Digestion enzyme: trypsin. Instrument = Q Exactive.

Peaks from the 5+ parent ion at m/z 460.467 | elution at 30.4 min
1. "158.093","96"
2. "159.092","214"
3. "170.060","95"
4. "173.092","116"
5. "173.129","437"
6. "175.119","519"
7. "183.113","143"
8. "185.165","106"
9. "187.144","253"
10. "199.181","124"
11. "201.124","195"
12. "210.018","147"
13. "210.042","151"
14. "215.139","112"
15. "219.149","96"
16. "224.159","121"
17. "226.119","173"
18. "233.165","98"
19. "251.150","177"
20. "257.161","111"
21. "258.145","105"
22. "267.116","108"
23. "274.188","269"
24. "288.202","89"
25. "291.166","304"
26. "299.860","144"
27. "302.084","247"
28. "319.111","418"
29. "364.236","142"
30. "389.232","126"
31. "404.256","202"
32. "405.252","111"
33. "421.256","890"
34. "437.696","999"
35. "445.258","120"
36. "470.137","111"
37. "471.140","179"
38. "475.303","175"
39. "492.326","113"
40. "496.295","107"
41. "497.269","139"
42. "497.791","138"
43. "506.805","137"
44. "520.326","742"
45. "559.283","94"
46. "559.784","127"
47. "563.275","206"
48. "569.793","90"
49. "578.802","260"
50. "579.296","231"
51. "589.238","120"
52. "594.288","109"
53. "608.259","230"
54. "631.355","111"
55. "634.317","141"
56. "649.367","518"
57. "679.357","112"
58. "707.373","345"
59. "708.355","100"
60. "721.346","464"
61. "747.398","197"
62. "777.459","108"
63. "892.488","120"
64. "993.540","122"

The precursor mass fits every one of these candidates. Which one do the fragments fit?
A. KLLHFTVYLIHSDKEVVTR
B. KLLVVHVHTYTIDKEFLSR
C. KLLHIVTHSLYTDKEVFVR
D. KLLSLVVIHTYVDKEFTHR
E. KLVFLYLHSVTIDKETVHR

Option C.

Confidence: very strong
Interpreted peaks:
y_3: 421.256
y_4: 520.326
y_1: 175.119
y_5: 649.367
y_2: 274.188
y_9++: 578.802
y_12++: 747.398
b_4-NH3: 475.303
internal LLH: 364.236
y_8++: 497.269
b_9-NH3++: 506.805
y_6++: 389.232
y_8: 993.540
y_7: 892.488
b_4: 492.326
y_5-H2O: 631.355
y_2-NH3: 257.161
y_6: 777.459
y_1-NH3: 158.093
y_9-H2O++: 569.793